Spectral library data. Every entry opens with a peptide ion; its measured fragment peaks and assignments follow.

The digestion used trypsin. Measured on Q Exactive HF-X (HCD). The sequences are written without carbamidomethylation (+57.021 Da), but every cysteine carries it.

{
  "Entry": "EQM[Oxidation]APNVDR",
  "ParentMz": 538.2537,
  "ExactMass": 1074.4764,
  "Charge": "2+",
  "peaks": {"102.057": [7, "a1"],"110.074": 4,"112.054": 4,"129.068": 10,"129.104": 9,"136.064": 7,"136.076": 3,"138.057": 6,"141.068": 5,"142.332": 3,"147.079": 7,"152.696": 3,"159.079": 10,"166.056": 4,"167.115": 3,"169.136": 11,"175.122": [19, "y1"],"187.074": 23,"191.088": [8, "M[Oxidation]A-CO internal"],"197.132": 7,"212.106": [7, "PN internal"],"216.796": 10,"219.083": [5, "M[Oxidation]A internal"],"222.091": 10,"235.124": 5,"240.102": [22, "b2-H2O"],"258.112": [8, "b2"],"281.056": 6,"283.053": 5,"288.123": 7,"290.151": [9, "y2"],"295.146": 4,"299.066": 8,"300.664": [7, "y5^2"],"300.939": 19,"301.064": 10,"355.685": 4,"358.213": 18,"370.114": 11,"377.701": 5,"387.139": [61, "b3-H2O"],"394.729": 10,"417.039": 7,"419.157": 7,"431.246": 4,"436.749": 4,"445.251": 4,"464.728": [4, "y8-H2O^2"],"488.733": 9,"497.248": 21,"503.266": [5, "y4"],"583.295": [4, "y5-NH3"],"592.329": 35,"600.319": [100, "y5"],"671.359": [34, "y6"],"754.400": [10, "y7-CH4SO"],"788.451": 20,"818.394": [14, "y7"]}
}
Estimated probability: 99%

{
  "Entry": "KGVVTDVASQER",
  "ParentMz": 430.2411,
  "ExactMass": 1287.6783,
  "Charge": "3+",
  "peaks": {"101.073": [10, "Q immonium"],"102.057": [15, "E immonium"],"110.073": 22,"120.083": 34,"129.068": 19,"129.104": 78,"130.088": 25,"131.120": 13,"143.120": 18,"147.115": 53,"167.096": 8,"171.116": 16,"175.122": [28, "y1"],"178.064": 11,"185.167": 10,"195.092": 46,"201.091": 19,"201.127": 13,"209.105": 9,"212.107": 14,"229.122": 9,"230.120": 11,"240.102": 34,"242.154": 13,"248.163": 10,"260.200": 10,"283.152": 11,"294.161": 13,"301.161": 15,"304.164": [10, "y2"],"343.167": 8,"371.721": 14,"374.250": 13,"380.727": 16,"384.266": [19, "b4"],"412.717": 10,"420.739": 71,"432.225": [20, "y3"],"467.235": 9,"467.305": [9, "b5-H2O"],"489.273": 32,"504.269": 10,"519.259": [96, "y4"],"566.301": 23,"572.282": [17, "y5-H2O"],"575.306": 18,"581.276": 16,"590.297": [84, "y5"],"597.298": 9,"600.344": [100, "b6"],"602.358": 35,"613.340": 12,"619.339": 43,"665.370": 27,"688.395": 19,"689.381": 12,"699.413": [34, "b7"],"712.343": 8,"714.392": 8,"721.358": 9,"730.381": 21,"742.432": 13,"747.398": 24,"759.431": 8}
}
Estimated probability: 99%